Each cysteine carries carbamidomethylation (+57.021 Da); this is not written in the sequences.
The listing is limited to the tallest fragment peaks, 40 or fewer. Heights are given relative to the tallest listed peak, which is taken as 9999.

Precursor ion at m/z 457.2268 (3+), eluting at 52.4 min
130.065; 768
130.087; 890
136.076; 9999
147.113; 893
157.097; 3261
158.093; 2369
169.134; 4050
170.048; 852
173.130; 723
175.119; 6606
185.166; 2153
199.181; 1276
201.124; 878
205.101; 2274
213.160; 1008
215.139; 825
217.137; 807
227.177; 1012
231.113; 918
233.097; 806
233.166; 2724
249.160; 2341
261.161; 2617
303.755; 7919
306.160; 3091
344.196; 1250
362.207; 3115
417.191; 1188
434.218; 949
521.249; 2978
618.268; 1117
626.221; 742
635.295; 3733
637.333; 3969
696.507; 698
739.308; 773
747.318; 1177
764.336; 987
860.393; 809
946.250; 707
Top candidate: LFTMLENSQMR (confidence 99%)
Formula: C58H96N16O18S2; Theoretical neutral mass: 1368.6530 Da; Precursor mass error: +4.1 ppm; Intensity explained: 43%; Bonds covered: 8 of 10; Protein: Pentraxin-related protein PTX3 (PTX3, A0A3Q2LN10); Location: 59-69; Neutral mass: 1368.659 Da; Order not shown by the fragments: L1-F2, M4-L5
Identified fragments: 175.119 is y1, 635.295 is y5, 362.207 is b3, 306.160 is y2, 521.249 is y4, 233.166 is a2, 261.161 is b2, 158.093 is y1-NH3, 205.101 is int(TM-CO), 344.196 is b3-H2O, 417.191 is y3-NH3, 618.268 is y5-NH3, 764.336 is y6, 434.218 is y3, 860.393 is y7-NH3, 233.097 is int(TM)

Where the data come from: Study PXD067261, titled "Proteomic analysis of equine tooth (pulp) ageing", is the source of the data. The sample was sourced from Equus caballus. Digestion protease: trypsin. Acquired on Q Exactive HF.